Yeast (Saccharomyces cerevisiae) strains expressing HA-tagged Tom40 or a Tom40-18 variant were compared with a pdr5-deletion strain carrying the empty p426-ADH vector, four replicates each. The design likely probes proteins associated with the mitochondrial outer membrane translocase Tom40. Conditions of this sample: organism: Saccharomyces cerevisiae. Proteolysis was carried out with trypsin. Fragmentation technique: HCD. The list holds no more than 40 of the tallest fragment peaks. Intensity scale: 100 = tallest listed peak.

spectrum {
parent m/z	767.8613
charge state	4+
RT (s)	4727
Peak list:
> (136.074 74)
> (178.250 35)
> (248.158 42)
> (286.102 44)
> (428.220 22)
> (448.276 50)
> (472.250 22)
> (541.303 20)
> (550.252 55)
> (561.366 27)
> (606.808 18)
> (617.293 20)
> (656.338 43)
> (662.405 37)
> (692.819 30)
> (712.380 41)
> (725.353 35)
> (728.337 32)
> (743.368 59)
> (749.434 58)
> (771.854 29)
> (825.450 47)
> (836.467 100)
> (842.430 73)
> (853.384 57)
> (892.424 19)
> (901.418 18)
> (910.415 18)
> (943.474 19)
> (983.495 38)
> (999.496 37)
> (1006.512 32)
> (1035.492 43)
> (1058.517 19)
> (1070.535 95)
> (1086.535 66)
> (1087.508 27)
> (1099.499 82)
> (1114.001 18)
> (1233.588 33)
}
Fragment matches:
248.158  y2 +TK
448.276  y4 +SL
561.366  y5 +L
662.405  y6 +T
749.434  y7 +S
836.467  y8 +S
999.496  y9 +M(+31.99)
1086.535  y10 +S
1114.001  y20^2
428.220  b4
541.303  b5 +L
656.338  b6 +D
743.368  b7 +S
842.430  b8 +V
943.474  b9 +T
472.250  b9^2
1058.517  b10 +D
910.415  b17^2
725.353  b7-H2O
901.418  b17-H2O^2
136.074  imm. Y
Match: RDGVLDSVTDQDSKDSTYSM(+31.99)SSTLSLTK (90%)
Monoisotopic mass: 3067.4139 Da
Error: +0.7 ppm
Matched intensity: 52%
Bond coverage: 16 of 27
Precursor neutral mass: 3067.416 Da
Order taken from the database: R1-V4, Q11-T17, S25-L26, T27-K28